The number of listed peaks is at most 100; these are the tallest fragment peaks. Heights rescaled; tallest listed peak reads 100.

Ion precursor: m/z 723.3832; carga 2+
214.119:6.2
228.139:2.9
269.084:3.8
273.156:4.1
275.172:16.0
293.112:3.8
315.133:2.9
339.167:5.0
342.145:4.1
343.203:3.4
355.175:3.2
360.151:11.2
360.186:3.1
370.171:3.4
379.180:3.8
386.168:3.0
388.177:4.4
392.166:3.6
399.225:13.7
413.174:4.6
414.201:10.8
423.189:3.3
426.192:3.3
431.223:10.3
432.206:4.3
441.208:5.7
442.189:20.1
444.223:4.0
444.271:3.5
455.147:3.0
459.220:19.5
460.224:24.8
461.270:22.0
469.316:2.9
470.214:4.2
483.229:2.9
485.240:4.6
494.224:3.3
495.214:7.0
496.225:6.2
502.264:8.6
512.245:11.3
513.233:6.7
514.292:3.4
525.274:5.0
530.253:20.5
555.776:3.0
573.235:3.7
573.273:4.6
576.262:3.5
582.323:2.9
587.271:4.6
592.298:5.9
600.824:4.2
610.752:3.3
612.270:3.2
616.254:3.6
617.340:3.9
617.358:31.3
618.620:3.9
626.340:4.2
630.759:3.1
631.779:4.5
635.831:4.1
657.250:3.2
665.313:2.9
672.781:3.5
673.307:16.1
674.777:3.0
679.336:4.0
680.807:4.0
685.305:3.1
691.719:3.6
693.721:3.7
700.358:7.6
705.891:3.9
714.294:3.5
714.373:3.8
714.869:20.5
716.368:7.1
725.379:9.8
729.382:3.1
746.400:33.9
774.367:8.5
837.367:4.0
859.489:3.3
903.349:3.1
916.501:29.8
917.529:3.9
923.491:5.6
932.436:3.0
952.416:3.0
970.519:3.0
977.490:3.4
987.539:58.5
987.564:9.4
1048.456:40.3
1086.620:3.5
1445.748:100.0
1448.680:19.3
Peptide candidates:
1. ASSNVAGLEGVSVQK, probability 0.99
PTMs: none; Formula: C60H104N18O23; Precursor error: -0.2 ppm; Backbone bonds with an ion: 9 of 14; Protein: Hyalurononglucosaminidase (Amuc_0052, B2ULA9); Protein positions: 725-739; Measured neutral mass: 1444.752 Da; Specificity: one end was not made by the enzyme
Ions assigned:
1445.748 precursor+
987.539 y10+
746.400 y7+
617.358 y6+
916.501 y9+
461.270 y4+
530.253 b6+
714.869 precursor-NH3++
442.189 b5-NH3+
459.220 b5+
275.172 y2+
399.225 internal LEGV
512.245 b6-H2O+
360.151 b4+
431.223 a5+
700.358 b8+
513.233 b6-NH3+
214.119 internal NV
441.208 b5-H2O+
587.271 b7+
388.177 internal SSNV
600.824 y12++
635.831 y13-NH3++
342.145 b4-H2O+
679.336 y14-NH3++
714.373 precursor-H2O++
1086.620 y11+
859.489 y8+
729.382 y7-NH3+
970.519 y10-NH3+

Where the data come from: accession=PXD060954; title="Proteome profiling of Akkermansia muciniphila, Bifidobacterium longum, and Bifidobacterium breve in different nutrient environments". The sample was taken from Akkermansia muciniphila ATCC BAA-835. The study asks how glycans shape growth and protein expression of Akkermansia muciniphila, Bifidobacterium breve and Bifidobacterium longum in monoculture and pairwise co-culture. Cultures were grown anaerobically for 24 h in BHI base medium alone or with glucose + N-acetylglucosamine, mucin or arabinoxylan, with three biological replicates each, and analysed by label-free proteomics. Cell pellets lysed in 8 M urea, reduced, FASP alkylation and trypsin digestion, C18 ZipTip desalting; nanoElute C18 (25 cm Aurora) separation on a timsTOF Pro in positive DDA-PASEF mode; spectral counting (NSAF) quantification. Conditions of this sample: strain: ATCC BAA-835; treatment: monoculture; medium: BHI base medium; material: cell pellet; time: 24 h. Digest: trypsin. Note that the instrument was timsTOF Pro.